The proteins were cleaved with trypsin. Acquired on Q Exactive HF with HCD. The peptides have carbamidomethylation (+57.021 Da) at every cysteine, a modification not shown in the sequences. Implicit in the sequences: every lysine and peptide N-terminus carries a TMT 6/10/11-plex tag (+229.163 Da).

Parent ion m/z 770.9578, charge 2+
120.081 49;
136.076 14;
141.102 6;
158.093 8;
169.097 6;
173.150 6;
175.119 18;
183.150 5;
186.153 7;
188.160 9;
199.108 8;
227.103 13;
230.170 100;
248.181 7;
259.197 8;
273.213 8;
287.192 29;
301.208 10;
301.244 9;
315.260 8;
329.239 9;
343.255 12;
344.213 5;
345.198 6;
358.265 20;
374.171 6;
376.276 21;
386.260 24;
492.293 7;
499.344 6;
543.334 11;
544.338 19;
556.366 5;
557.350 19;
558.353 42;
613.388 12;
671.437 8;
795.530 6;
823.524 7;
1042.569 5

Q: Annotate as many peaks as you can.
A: y_1 +R at 175.119, y_4 +FLG at 492.293, y_10 at 1042.569, b_1 +G at 287.192, b_2 +V at 386.260, b_3 +I at 499.344, b_4 +G at 556.366, b_5 +G at 613.388, b_7 +PL at 823.524, y_1-NH3 at 158.093, a_1 at 259.197, a_2 at 358.265, a_7 at 795.530, internal PEF at 374.171, imm F at 120.081, tag ion at 230.170

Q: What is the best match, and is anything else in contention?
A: GVIGGPLPEFLGR [very high, 99%]

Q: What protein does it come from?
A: EF-hand domain-containing protein (EMIHUDRAFT_464891, R1BQV6), residues 415 to 427 (shared; other genes: 1).

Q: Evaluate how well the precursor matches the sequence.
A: The calculated m/z is 770.9561, so the error is +2.2 ppm.